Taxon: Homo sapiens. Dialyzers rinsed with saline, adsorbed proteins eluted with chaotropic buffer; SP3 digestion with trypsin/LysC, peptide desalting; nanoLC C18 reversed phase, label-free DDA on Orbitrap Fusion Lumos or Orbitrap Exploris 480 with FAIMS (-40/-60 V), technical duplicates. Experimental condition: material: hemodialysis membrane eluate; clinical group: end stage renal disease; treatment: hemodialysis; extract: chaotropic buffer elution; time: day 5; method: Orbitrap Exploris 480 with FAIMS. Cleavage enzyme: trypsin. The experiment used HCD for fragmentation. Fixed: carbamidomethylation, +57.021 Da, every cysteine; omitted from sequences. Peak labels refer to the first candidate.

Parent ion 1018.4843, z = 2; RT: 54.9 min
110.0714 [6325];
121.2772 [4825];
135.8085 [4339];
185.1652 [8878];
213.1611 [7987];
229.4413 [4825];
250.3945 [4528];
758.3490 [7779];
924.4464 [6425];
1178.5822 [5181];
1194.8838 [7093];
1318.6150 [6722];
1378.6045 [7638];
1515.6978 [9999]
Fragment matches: imm. H = 110.07, a2+ = 185.17, b2+ = 213.16, b13++ = 758.35, y11+ = 1318.62, b12+ = 1378.60, b13+ = 1515.70
Proposed sequence: IVSSAMEPDREYHFGQAV - 60%
Observed mass: 2034.954 Da